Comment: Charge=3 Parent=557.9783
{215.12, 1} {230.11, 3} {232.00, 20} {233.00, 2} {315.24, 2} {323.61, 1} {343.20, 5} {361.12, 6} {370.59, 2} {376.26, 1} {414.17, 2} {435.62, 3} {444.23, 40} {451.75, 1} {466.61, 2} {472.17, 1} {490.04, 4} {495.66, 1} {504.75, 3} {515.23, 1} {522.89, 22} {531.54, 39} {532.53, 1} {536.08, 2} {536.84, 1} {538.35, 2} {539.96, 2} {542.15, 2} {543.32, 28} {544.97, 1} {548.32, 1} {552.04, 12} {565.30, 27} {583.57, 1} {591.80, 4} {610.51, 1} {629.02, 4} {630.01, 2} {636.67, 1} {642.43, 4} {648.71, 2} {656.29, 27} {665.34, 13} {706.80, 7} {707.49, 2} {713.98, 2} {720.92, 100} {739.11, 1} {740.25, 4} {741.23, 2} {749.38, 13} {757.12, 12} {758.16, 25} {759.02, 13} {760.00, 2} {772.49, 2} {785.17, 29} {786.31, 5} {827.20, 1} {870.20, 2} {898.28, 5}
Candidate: (tmt)-IAELEIQREEGR
Est. probability: 0.99
Mass error: -1.4 ppm
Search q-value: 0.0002
Taxon: Mus musculus
Observed mass: 1670.913 Da
Order not fixed by the main ion series: L4-E5, Q7-R8
Peak annotations:
{215.12, 1}[?] {230.11, 3}[?] {232.00, 20}[y2+] {233.00, 2}[?] {315.24, 2}[?] {323.61, 1}[?] {343.20, 5}[b1+] {361.12, 6}[y3+] {370.59, 2}[?] {376.26, 1}[?] {414.17, 2}[b2+] {435.62, 3}[?] {444.23, 40}[y7++] {451.75, 1}[?] {466.61, 2}[?] {472.17, 1}[?] {490.04, 4}[y4+] {495.66, 1}[?] {504.75, 3}[b7-H2O++] {515.23, 1}[?] {522.89, 22}[?] {531.54, 39}[?] {532.53, 1}[?] {536.08, 2}[?] {536.84, 1}[?] {538.35, 2}[?] {539.96, 2}[?] {542.15, 2}[?] {543.32, 28}[b3+] {544.97, 1}[?] {548.32, 1}[?] {552.04, 12}[p-H2O+++] {565.30, 27}[y9++] {583.57, 1}[?] {591.80, 4}[b8++] {610.51, 1}[?] {629.02, 4}[?] {630.01, 2}[?] {636.67, 1}[?] {642.43, 4}[?] {648.71, 2}[?] {656.29, 27}[b4+ or b9++] {665.34, 13}[y11++] {706.80, 7}[?] {707.49, 2}[?] {713.98, 2}[?] {720.92, 100}[b10++] {739.11, 1}[?] {740.25, 4}[b11-H2O++] {741.23, 2}[?] {749.38, 13}[b11++] {757.12, 12}[?] {758.16, 25}[?] {759.02, 13}[?] {760.00, 2}[?] {772.49, 2}[?] {785.17, 29}[b5+] {786.31, 5}[b5+ 13C] {827.20, 1}[?] {870.20, 2}[?] {898.28, 5}[b6+]

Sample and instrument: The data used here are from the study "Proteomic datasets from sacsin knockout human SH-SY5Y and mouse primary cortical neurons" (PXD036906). Sample species: Mus musculus. Digestion was done with trypsin. Precursor fragmentation: CID. Expect fragment mass errors of up to 0.5 m/z.